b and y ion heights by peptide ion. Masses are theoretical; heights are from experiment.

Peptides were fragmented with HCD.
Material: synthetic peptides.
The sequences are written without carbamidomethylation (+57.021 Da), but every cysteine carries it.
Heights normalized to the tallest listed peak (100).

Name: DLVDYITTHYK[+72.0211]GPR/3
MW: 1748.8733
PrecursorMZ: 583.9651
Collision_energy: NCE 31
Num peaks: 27
165.100 1 y3++
175.119 18 y1+
229.118 100 b2+
265.158 1 y4++
272.172 42 y2+
328.187 10 b3+
329.193 53 y3+
415.219 28 y6++
443.214 4 b4+
465.743 4 y7++
516.267 27 y8++
529.309 12 y4+
572.809 17 y9++
654.341 36 y10++
692.373 32 y5+
711.351 1 b11++
711.854 39 y11++
739.862 1 b12++
761.388 40 y12++
788.388 3 b13++
829.432 22 y6+
921.456 1 b8+
930.479 21 y7+
1031.527 47 y8+
1058.515 1 b9+
1144.611 9 y9+
1307.674 1 y10+

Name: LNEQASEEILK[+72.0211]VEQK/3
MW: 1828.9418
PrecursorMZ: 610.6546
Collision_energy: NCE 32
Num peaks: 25
147.113 36 y1+
228.134 21 b2+
252.145 2 y4++
275.171 22 y2+
352.203 10 y5++
357.177 18 b3+
404.214 23 y3+
408.745 31 y6++
465.287 3 y7++
485.235 21 b4+
503.282 61 y4+
556.273 11 b5+
643.305 4 b6+
703.398 100 y5+
772.347 15 b7+
816.483 85 y6+
901.390 21 b8+
929.567 17 y7+
1014.474 11 b9+
1058.609 7 y8+
1127.558 5 b10+
1187.652 2 y9+
1274.684 1 y10+
1327.674 1 b11+
1345.721 1 y11+

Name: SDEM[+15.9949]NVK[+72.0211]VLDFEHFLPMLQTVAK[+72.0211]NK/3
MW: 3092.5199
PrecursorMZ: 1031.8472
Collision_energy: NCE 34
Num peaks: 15
147.113 20 y1+
203.066 14 b2+
261.156 19 y2+
332.109 22 b3+
461.272 27 y3+
479.144 16 b4+
532.309 29 y4+
593.187 10 b5+
631.377 9 y5+
692.256 20 b6+
732.425 12 y6+
1201.643 100 y19++
1201.661 100 y10+
1314.745 18 y11+
1461.813 13 y12+

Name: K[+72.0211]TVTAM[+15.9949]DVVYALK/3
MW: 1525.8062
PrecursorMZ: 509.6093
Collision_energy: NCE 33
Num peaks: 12
147.113 100 y1+
201.123 60 b3++
260.197 46 y2+
302.171 10 b2+
331.234 24 y3+
401.239 13 b3+
494.297 30 y4+
502.287 12 b4+
573.324 14 b5+
593.366 39 y5+
807.461 12 y7+
835.387 13 b7+

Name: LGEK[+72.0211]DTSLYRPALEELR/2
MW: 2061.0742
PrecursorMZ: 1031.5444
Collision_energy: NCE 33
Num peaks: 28
171.113 3 b2+
175.119 34 y1+
288.203 62 y2+
300.155 4 b3+
417.246 18 y3+
500.271 5 b4+
546.288 4 y4+
573.817 3 y9++
615.298 5 b5+
630.359 2 y10++
659.372 3 y5+
673.875 5 y11++
716.346 3 b6+
724.399 100 y12++
730.409 2 y6+
781.912 7 y13++
803.378 4 b7+
827.462 43 y7+
881.970 28 y14++
887.947 2 b15++
916.462 2 b8+
946.492 7 y15++
975.002 5 y16++
1235.627 16 b10+
1403.717 3 b12+
1645.843 11 b14+
1774.886 28 b15+
1887.970 7 b16+

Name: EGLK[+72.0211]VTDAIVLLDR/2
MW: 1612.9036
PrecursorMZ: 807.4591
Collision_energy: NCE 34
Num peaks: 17
175.119 23 y1+
187.071 12 b2+
290.146 5 y2+
300.155 6 b3+
403.230 8 y3+
500.271 15 b4+
516.314 13 y4+
599.340 2 b5+
615.382 14 y5+
700.388 1 b6+
728.466 9 y6+
799.504 25 y7+
886.452 1 b8+
914.531 20 y8+
1015.578 100 y9+
1114.647 72 y10+
1314.763 17 y11+

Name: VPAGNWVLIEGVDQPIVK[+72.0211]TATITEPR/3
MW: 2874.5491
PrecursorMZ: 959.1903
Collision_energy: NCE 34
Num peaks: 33
175.119 21 y1+
197.128 5 b2+
268.166 3 b3+
272.172 88 y2+
401.214 13 y3+
439.230 6 b5+
502.262 35 y4+
544.801 3 y9++
594.335 3 y10++
615.346 23 y5+
625.309 27 b6+
699.404 12 y12++
716.394 48 y6+
724.378 23 b7+
787.431 48 y7+
837.462 36 b8+
870.481 6 y15++
888.479 100 y8+
950.546 37 b9+
963.513 3 y17++
1079.588 20 b10+
1080.589 11 b20++
1088.595 82 y9+
1136.610 37 b11+
1187.654 76 b22++
1187.663 76 y10+
1235.678 14 b12+
1300.747 21 y11+
1350.705 16 b13+
1397.800 73 y12+
1478.764 23 b14+
1525.858 2 y13+
1640.885 4 y14+

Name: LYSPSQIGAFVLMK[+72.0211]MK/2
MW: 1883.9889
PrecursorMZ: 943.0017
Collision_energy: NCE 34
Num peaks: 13
147.113 29 y1+
277.155 32 b2+
278.153 19 y2+
478.269 42 y3+
609.310 33 y4+
722.394 38 y5+
821.462 23 y6+
968.531 40 y7+
1039.568 23 y8+
1096.589 100 y9+
1209.673 36 y10+
1424.764 18 y12+
1521.817 26 y13+

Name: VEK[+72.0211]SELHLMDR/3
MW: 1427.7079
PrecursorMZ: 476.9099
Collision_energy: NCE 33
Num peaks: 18
175.119 68 y1+
229.118 24 b2+
290.146 14 y2+
336.168 44 y5++
392.710 20 y6++
421.186 60 y3+
429.234 7 b3+
448.230 12 b7++
457.232 6 y7++
500.748 51 y8++
534.270 100 y4+
600.806 45 y9++
665.327 16 y10++
671.329 98 y5+
784.413 49 y6+
895.452 5 b7+
913.456 32 y7+
1000.488 88 y8+

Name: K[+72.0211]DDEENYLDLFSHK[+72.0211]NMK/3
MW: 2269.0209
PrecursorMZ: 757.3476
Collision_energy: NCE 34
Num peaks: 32
147.113 27 y1+
278.153 13 y2+
316.150 54 b2+
345.135 2 b5++
365.189 6 y5++
392.196 19 y3+
408.705 8 y6++
431.177 41 b3+
482.239 10 y7++
538.781 14 y8++
560.220 15 b4+
592.312 49 y4+
596.295 5 y9++
652.837 13 y10++
689.262 20 b5+
729.371 42 y5+
734.369 10 y11++
791.390 13 y12++
803.305 36 b6+
816.403 80 y6+
855.911 7 y13++
920.433 7 y14++
963.472 77 y7+
966.369 23 b7+
977.946 7 y15++
1035.460 14 y16++
1076.556 49 y8+
1191.583 100 y9+
1194.480 9 b9+
1304.667 46 y10+
1467.730 14 y11+
1581.773 6 y12+